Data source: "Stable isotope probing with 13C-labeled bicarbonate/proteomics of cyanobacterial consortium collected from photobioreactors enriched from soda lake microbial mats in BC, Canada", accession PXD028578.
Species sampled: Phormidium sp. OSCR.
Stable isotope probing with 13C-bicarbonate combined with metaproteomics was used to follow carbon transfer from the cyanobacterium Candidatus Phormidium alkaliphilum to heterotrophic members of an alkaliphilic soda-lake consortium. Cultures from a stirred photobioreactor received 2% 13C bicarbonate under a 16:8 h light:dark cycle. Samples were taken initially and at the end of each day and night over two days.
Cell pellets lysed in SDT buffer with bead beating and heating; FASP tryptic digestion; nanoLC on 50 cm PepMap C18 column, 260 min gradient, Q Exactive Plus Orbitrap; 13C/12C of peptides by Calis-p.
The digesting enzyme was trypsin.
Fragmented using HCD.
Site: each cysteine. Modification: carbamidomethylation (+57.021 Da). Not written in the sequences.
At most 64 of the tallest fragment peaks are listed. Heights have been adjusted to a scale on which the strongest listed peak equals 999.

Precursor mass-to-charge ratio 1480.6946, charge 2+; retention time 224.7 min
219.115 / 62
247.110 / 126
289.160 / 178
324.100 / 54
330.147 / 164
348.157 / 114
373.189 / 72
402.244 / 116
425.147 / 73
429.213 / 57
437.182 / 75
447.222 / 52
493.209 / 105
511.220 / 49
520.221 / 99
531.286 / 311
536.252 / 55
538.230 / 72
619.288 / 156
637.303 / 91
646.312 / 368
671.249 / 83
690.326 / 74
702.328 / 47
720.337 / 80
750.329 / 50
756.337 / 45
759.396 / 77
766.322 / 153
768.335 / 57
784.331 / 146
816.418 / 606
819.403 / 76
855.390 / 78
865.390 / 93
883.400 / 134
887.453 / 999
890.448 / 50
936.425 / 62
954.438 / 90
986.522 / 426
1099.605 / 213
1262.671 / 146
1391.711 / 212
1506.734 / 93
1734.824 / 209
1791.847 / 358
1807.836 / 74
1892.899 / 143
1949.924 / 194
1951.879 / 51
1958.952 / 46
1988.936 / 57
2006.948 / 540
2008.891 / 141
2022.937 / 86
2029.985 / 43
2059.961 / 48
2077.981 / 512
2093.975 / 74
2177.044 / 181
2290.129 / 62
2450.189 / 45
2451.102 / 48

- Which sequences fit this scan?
  M(ox)VTYCLVAGGTGPMDEYLVAGIDEINR, probability 99%

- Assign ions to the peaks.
  887.453 y8; 816.418 y7; 2006.948 y19; 2077.981 y20; 986.522 y9; 646.312 y5; 1791.847 y16; 531.286 y4; 1099.605 y10; 1391.711 y12; 1734.824 y15; 1949.924 y18; 2177.044 y21; 289.160 y2; 330.147 b3-H2O; 766.322 b6-H2O; 784.331 b6; 1262.671 y11; 1892.899 y17; 883.400 b7; 247.110 b2; 402.244 y3; 348.157 b3; 493.209 b4-H2O; 865.390 b7-H2O; 1506.734 y13; 954.438 b8; 671.249 b5; 720.337 b6-CH4SO; 759.396 y6; 819.403 b7-CH4SO; 437.182 internal-YCL; 425.147 internal-TYC; 538.230 internal-TYCL; 373.189 internal-CLV; 2290.129 y22; 936.425 b8-H2O; 219.115 a2; 1988.936 y19-H2O; 536.252 internal-YCLV; 324.100 internal-YC; 447.222 b4-CH4SO; 511.220 b4; 2059.961 y20-H2O; 756.337 a6

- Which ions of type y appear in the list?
  y2, y3, y4, y5, y6, y7, y8, y9, y10, y11, y12, y13, y15, y16, y17, y18, y19, y20, y21 and y22.

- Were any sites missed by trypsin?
  It has none.

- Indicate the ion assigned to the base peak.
  The peak at m/z 887.453 is assigned to y8, which represents the last 8 residues (AGIDEINR), charge 1+.

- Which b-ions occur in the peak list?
  b2, b3, b4, b5, b6, b7 and b8.